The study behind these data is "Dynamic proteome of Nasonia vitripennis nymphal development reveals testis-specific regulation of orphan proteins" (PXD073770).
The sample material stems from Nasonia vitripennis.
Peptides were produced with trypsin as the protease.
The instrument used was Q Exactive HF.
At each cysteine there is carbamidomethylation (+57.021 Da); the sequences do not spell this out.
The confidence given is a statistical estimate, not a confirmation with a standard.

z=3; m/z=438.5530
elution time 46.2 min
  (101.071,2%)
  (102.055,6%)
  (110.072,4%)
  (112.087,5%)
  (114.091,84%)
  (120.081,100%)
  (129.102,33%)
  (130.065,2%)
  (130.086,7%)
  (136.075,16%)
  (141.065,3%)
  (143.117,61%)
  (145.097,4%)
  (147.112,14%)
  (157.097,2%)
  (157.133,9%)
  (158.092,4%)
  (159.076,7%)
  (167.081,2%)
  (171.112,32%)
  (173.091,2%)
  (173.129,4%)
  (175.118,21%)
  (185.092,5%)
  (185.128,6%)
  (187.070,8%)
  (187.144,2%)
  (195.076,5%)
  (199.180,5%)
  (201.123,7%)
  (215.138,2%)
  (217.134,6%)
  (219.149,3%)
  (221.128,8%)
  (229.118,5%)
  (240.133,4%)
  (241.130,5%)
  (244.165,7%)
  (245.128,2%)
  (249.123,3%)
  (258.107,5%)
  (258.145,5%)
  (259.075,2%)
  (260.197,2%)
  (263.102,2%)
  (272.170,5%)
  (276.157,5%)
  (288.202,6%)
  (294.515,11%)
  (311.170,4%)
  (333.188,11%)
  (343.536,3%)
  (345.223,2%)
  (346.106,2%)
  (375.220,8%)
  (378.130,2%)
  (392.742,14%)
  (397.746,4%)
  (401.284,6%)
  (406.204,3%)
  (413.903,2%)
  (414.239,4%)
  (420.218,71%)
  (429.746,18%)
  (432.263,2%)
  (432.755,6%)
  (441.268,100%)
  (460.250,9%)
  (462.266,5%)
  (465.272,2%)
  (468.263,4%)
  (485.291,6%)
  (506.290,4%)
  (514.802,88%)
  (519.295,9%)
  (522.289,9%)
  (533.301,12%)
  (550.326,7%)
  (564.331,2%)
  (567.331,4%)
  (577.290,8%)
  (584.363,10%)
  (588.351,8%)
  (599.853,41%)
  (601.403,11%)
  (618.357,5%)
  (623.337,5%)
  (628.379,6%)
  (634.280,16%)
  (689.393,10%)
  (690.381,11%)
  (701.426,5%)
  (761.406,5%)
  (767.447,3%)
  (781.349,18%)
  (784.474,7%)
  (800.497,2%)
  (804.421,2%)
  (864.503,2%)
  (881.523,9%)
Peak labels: 175.118 y1 +R, 333.188 y3 +GT, 420.218 y4 +S, 533.301 y5 +I, 634.280 b5, 781.349 b6 +F, 158.092 y1-NH3, 240.133 b2-NH3, 120.081 b2-H2O(2+), 258.145 int(ISG), 378.130 int(DFD), 101.071 imm Q, 112.087 imm R-NH3
Call: KQDFDFISGTR (prob. 0.98)
Bond coverage: 5 of 10
Protein's organism: Nasonia vitripennis
Precursor neutral mass: 1312.637 Da
Residues the ladder does not order: K1-D5, G9-T10
Probably co-isolated: VKEYGLTFVEK/3 at m/z 438.24, with 147.112 y1, 276.157 y2, 375.220 y3, 522.289 y4, 623.337 y5, 690.381 b6